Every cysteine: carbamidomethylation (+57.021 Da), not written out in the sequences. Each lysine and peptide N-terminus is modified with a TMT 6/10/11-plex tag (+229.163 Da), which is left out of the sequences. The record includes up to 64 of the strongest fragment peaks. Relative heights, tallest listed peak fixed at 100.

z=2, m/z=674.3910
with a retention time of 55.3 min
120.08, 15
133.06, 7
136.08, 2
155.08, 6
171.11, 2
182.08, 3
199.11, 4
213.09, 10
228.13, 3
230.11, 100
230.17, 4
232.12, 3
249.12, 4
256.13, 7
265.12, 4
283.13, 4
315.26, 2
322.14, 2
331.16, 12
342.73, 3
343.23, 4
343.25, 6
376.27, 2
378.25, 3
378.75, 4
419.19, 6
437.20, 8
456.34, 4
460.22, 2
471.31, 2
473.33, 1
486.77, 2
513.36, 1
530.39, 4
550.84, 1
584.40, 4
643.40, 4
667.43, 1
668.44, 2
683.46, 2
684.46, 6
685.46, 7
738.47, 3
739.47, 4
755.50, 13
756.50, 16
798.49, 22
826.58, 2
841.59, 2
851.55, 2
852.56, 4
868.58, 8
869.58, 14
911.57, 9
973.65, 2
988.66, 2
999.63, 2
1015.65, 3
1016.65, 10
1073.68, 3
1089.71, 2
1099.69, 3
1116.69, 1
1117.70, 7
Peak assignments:
136.08: imm(Y)
182.08: y1
230.17: cleaved tag
265.12: y2-H2O
283.13: y2
315.26: a1
322.14: y3-H2O
343.25: b1
419.19: y4-H2O
437.20: y4
471.31: b2
584.40: b3
683.46: b4
798.49: b5
911.57: b6
Match: LQLVDLPGTY
Certainty: 99%
Modified residues: only the fixed ones | Theoretical neutral mass: 1346.7649 Da | Precursor mass error: +1.9 ppm | Share of listed intensity explained: 20% | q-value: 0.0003 | Protein match: Ferrous iron transport protein B (feoB, A0ABX6NGD5) | Residues: 53-62 | Protein's organism: Oceanidesulfovibrio marinus | Measured neutral mass: 1346.767 Da | Specificity: one end was not made by the enzyme | Order taken from the database: P7-G8

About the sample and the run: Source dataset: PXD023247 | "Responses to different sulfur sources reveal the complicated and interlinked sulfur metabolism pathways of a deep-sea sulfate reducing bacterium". Source organism: Oceanidesulfovibrio marinus. Sample conditions: run type: fraction series; strain: CS1; material: cells. Digestion: trypsin. How were the spectra acquired? On Q Exactive Plus, using HCD.